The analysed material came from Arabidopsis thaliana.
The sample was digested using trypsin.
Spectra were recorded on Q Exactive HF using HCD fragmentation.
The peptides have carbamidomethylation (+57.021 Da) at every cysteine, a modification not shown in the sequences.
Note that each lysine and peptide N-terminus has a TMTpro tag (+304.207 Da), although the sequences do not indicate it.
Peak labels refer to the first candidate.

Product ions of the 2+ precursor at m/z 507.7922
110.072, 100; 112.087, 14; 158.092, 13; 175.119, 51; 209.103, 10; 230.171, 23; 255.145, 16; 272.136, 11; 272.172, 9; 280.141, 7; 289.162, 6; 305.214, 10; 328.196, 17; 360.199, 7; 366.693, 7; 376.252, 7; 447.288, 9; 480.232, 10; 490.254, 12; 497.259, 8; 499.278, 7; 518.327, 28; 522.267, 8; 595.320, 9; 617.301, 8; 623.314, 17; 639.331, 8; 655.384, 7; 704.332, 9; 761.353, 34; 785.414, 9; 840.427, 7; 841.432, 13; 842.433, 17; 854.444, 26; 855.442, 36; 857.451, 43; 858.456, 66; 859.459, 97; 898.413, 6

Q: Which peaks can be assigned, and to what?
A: y1 at 175.119, y2 at 289.162, y3 at 360.199, y4 at 497.259, y6 at 639.331, b1 at 376.252, b2 at 447.288, b3 at 518.327, b4 at 655.384, b4^2 at 328.196, y1-NH3 at 158.092, y2-NH3 at 272.136, y4-NH3 at 480.232, prec-NH3^2 at 499.278, internal AAH at 280.141, immonium H at 110.072, immonium R-NH3 at 112.087, cleaved tag at 305.214

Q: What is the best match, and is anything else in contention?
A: AAAHANR, 99%

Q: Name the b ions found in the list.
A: b1, b2, b3 and b4.

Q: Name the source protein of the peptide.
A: Protein disulfide-isomerase 5-2 (PDIL5-2, Q94F09), residues 284 to 290; the same sequence is also encoded elsewhere (other genes: 3).

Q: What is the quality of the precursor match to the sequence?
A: The m/z calculates to 507.7918, so the error is +0.7 ppm.

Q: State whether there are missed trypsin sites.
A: No site was missed.